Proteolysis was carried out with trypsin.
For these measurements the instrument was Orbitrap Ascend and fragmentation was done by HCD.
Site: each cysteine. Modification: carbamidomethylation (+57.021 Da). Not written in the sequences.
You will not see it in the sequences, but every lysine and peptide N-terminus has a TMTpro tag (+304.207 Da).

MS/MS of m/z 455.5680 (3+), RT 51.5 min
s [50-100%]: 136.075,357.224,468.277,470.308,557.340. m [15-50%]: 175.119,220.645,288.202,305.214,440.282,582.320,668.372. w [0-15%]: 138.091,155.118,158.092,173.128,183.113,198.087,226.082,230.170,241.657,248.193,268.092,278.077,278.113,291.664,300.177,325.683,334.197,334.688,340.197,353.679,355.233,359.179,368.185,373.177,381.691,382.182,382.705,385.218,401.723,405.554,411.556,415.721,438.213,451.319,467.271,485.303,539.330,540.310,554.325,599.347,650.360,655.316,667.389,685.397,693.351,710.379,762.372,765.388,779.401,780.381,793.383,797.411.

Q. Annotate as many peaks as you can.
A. y1 = 175.119; y2 = 288.202; y5 = 655.316; b1 = 468.277; b2 = 582.320; b3 = 710.379; b4 = 797.411; y1-NH3 = 158.092; y3-H3PO4 = 357.224; y4-H3PO4 = 470.308; y5-H3PO4 = 557.340; y6-H3PO4 = 685.397; b3-NH3 = 693.351; b4-H2O = 779.401; b4-NH3 = 780.381; a1 = 440.282; a2 = 554.325; imm(Y) = 136.075; cleaved tag = 305.214

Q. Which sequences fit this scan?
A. YNQSIS[Phospho]LR (confidence 0.99)

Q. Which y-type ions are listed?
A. y1, y2 and y5.